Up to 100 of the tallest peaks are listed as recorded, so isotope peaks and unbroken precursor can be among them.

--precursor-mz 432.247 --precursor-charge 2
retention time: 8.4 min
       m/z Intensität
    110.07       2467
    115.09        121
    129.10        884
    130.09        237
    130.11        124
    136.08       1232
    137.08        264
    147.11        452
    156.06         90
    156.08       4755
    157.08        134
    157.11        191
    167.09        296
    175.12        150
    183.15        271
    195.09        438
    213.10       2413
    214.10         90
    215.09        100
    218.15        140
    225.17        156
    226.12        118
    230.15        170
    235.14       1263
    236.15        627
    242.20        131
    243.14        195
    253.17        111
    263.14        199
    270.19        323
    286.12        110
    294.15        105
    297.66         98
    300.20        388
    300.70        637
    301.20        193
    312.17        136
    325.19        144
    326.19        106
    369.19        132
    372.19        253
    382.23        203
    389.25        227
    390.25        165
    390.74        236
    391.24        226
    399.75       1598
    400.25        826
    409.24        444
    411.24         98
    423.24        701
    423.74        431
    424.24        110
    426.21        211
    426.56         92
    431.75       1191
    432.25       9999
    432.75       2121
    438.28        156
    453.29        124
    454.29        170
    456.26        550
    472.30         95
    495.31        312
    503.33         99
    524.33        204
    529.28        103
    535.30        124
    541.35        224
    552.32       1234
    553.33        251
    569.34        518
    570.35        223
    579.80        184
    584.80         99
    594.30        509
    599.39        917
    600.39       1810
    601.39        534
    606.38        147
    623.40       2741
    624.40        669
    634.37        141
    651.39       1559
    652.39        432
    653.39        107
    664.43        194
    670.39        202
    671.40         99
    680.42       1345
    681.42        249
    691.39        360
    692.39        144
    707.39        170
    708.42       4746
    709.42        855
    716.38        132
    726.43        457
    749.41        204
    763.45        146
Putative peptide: RLPAGGVGH [99%]
Mods: none | Formula: C37H62N14O10 | Theoretical neutral mass: 862.4773 Da | Intensity explained: 65% | Cleavages seen: 7 of 8 | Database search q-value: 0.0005 | Termini: one end was not made by the enzyme | Order not fixed by the main ion series: P3-A4
Matched peaks: 110.07 is immonium H | 156.08 is y1 | 157.08 is y1 iso1 | 195.09 is y2-H2O | 213.10 is y2 | 214.10 is y2 iso1 | 226.12 is internal PAG | 242.20 is a2 | 253.17 is b2-NH3 | 270.19 is b2 | 297.66 is y7^2 | 312.17 is y3 | 369.19 is y4 | 423.24 is parent-H2O^2 | 423.74 is parent-H2O^2 iso1 | 424.24 is parent-H2O^2 iso2 | 426.21 is y5 | 432.25 is parent^2 | 432.75 is parent^2 iso1 | 438.28 is b4 | 495.31 is b5 | 524.33 is a6 | 535.30 is b6-NH3 | 552.32 is b6 | 553.33 is b6 iso1 | 594.30 is y7 | 623.40 is a7 | 624.40 is a7 iso1 | 634.37 is b7-NH3 | 651.39 is b7 | 652.39 is b7 iso1 | 680.42 is a8 | 681.42 is a8 iso1 | 691.39 is b8-NH3 | 692.39 is b8-NH3 iso1 | 707.39 is y8 | 708.42 is b8 | 709.42 is b8 iso1

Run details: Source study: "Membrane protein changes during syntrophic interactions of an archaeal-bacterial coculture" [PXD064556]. Species in the dataset: Nitratidesulfovibrio vulgaris str. Hildenborough and Methanococcus maripaludis S2. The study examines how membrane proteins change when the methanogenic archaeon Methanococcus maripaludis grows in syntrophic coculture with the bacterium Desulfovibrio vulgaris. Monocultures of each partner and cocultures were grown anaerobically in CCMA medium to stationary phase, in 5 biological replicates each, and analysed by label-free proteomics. Experimental condition: treatment: monoculture; material: whole cells; medium: CCMA medium, anaerobic, 37 °C; time: stationary phase. The peptides come from proteins digested with trypsin. The peptide ions were fragmented by HCD; the mass spectrometer was Orbitrap Exploris 480.